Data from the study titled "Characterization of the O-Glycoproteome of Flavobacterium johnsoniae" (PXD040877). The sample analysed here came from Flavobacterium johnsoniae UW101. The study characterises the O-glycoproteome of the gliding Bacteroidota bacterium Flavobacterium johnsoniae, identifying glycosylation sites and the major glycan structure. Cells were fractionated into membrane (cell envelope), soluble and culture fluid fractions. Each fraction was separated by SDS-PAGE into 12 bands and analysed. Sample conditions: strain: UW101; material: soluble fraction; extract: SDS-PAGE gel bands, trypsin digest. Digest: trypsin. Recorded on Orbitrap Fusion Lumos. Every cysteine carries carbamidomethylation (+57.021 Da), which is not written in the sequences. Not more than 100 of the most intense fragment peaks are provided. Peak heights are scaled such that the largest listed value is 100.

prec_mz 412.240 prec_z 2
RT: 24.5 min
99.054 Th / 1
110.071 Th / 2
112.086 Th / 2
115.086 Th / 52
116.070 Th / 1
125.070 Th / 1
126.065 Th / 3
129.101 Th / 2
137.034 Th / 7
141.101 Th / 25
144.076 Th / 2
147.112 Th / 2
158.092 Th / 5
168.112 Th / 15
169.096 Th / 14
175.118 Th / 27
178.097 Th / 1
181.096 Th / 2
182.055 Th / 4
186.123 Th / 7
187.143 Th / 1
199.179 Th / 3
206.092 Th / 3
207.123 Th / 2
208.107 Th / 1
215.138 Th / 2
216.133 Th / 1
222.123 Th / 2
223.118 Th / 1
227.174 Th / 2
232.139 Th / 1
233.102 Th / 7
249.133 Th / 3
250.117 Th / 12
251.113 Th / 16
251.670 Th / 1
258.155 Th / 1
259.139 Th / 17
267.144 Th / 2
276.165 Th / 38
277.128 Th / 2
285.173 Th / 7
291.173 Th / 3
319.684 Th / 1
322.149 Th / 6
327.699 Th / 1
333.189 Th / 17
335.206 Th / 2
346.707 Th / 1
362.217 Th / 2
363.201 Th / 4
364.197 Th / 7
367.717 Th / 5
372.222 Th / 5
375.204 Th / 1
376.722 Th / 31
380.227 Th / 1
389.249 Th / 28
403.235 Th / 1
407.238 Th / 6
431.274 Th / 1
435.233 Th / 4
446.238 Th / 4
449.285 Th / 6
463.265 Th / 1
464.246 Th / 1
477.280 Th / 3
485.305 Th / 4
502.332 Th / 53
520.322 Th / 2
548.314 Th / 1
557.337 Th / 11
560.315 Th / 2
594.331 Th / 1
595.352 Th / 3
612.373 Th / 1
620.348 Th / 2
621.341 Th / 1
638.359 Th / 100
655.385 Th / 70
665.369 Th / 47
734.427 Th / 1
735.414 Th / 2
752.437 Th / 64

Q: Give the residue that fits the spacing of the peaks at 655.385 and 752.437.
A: Observed 97.052, residue mass 97.053, matched to proline (P).

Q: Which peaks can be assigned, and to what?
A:
175.118: y1
276.165: y2
389.249: y3
502.332: y4
251.670: y4 2+
655.385: y5
752.437: y6
376.722: y6 2+
169.096: b2
322.149: b3
435.233: b4
548.314: b5
158.092: y1-NH3
258.155: y2-H2O
259.139: y2-NH3
372.222: y3-NH3
485.305: y4-NH3
638.359: y5-NH3
319.684: y5-NH3 2+
734.427: y6-H2O
735.414: y6-NH3
367.717: y6-H2O 2+
141.101: a2
407.238: a4
520.322: a5
403.235: p-H2O 2+
187.143: int. IT-CO
199.179: int. LI-CO
215.138: int. IT
223.118: int. PH[Oxidation]-CO
227.174: int. LI
251.113: int. PH[Oxidation]
267.144: int. H[Oxidation]L
364.197: int. PH[Oxidation]L
380.227: int. H[Oxidation]LI
477.280: int. PH[Oxidation]LI
110.071: imm H
112.086: imm R-NH3

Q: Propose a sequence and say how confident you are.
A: APH[Oxidation]LITR, 90%

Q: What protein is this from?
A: Alanine dehydrogenase (Fjoh_0022, A5FP13), residues 246 to 252.